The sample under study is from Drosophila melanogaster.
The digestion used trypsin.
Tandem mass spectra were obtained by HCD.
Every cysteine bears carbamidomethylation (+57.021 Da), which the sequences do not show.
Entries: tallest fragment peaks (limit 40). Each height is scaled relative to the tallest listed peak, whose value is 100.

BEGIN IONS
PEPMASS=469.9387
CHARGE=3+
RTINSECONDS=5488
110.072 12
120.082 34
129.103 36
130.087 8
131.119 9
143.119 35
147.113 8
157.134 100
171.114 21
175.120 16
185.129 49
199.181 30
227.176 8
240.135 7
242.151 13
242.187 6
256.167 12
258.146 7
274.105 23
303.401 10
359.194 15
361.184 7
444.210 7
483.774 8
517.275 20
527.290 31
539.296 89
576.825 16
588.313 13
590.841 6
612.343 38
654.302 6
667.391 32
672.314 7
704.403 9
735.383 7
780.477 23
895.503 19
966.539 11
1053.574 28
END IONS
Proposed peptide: QIISDFILIAM(+15.99)K [0.70]; or IQLSKYTGDKVR [0.05]; or anything else [0.25]
Another sequence also explains some of the peaks.
Neutral mass: 1406.794 Da
Annotated peaks under the best match:
120.082 Imm-F
129.103 y1-H2O
130.087 y1-NH3
147.113 y1
242.151 b2
483.774 y8++
527.290 y9++
704.403 precursor++
966.539 y8
1053.574 y9